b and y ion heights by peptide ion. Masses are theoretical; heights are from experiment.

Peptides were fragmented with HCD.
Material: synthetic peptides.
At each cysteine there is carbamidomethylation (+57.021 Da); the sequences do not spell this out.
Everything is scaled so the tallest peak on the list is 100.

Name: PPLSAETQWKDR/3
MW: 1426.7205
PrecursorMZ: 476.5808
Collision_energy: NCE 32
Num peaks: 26
175.119 43 y1
195.113 3 b2
209.624 2 y3 2+
290.146 25 y2
302.664 9 y4 2+
308.197 10 b3
366.693 2 y5 2+
395.229 6 b4
417.217 22 y6 2+
418.241 53 y3
466.266 21 b5
481.738 7 y7 2+
517.257 17 y8 2+
560.773 100 y9 2+
595.309 43 b6
604.320 97 y4
617.315 48 y10 2+
665.841 65 y11 2+
696.356 11 b7
732.379 25 y5
824.415 9 b8
833.426 34 y6
962.469 25 y7
1033.506 22 y8
1120.538 67 y9
1233.622 12 y10

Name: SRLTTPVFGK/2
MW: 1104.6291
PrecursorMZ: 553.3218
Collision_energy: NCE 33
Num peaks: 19
147.113 28 y1
204.134 73 y2
244.140 4 b2
328.690 19 b6 2+
351.203 70 y3
357.224 2 b3
378.224 2 b7 2+
450.271 2 y4
458.272 3 b4
480.269 1 b9 2+
547.324 14 y5
559.320 45 b5
648.372 4 y6
656.373 3 b6
749.419 4 y7
755.441 100 b7
862.503 5 y8
902.509 41 b8
959.531 23 b9

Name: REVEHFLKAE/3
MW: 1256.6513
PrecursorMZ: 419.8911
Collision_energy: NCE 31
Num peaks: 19
148.060 42 y1
219.098 13 y2
286.151 9 b2
304.176 4 y5 2+
326.164 76 b5 2+
347.193 25 y3
372.706 15 y6 2+
385.219 21 b3
399.698 50 b6 2+
456.240 20 b7 2+
460.277 28 y4
514.262 100 b4
520.288 11 b8 2+
555.806 16 b9 2+
607.345 19 y5
651.321 39 b5
744.404 3 y6
798.389 10 b6
911.473 8 b7

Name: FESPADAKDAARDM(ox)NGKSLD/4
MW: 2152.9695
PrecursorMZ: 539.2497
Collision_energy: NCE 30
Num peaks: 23
134.045 8 y1
247.129 6 y2
277.118 36 b2
334.161 2 y3
364.150 6 b3
479.565 2 y13 3+
503.244 17 y14 3+
519.277 1 y5
541.586 3 y15 3+
565.265 6 y16 3+
597.283 8 y11 2+
597.616 53 y17 3+
626.627 100 y18 3+
633.320 1 y6
647.267 2 b6
654.796 16 y12 2+
669.641 13 y19 3+
674.318 1 b19 3+
718.844 4 y13 2+
754.362 6 y14 2+
811.876 7 y15 2+
847.394 6 y16 2+
895.921 2 y17 2+